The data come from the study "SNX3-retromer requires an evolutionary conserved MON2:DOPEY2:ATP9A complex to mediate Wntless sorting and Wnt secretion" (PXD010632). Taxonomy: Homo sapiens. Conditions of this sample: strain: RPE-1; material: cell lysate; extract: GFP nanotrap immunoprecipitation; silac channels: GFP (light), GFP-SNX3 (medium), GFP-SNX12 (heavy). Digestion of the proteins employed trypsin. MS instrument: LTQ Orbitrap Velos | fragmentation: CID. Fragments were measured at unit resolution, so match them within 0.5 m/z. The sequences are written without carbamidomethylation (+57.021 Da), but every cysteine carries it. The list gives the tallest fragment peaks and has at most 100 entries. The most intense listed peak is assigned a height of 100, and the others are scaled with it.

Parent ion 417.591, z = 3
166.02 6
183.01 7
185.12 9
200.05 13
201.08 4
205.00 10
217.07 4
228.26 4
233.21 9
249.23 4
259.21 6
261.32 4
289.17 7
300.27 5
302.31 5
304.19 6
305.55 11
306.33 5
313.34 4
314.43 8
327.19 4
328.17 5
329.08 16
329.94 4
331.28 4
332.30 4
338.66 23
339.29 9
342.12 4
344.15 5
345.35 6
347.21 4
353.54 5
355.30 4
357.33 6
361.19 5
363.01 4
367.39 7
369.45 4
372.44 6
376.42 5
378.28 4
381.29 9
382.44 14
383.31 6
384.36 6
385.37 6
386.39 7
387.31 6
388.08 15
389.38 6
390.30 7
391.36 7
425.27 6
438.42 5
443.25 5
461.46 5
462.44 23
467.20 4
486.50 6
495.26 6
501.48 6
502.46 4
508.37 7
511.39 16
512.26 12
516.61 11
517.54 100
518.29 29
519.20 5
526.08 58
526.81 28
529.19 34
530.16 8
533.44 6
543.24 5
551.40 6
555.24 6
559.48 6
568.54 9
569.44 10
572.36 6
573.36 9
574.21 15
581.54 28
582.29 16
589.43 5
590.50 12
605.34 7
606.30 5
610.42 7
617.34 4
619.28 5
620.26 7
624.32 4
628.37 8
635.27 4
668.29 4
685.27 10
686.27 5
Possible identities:
1. AQQLAEVEVK[Label:2H(4)]K[Label:2H(4)]: very strong
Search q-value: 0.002
Protein's organism: Homo sapiens
Stretches of unproven order: L4-E6, V9-K11
Labelled peaks: 200.05 [b2+]; 328.17 [b3+]; 382.44 [y3+]; 462.44 [y8++]; 511.39 [y4+]; 517.54 [y9-H2O++]; 526.08 [y9++]; 590.50 [y10++]; 610.42 [y5+]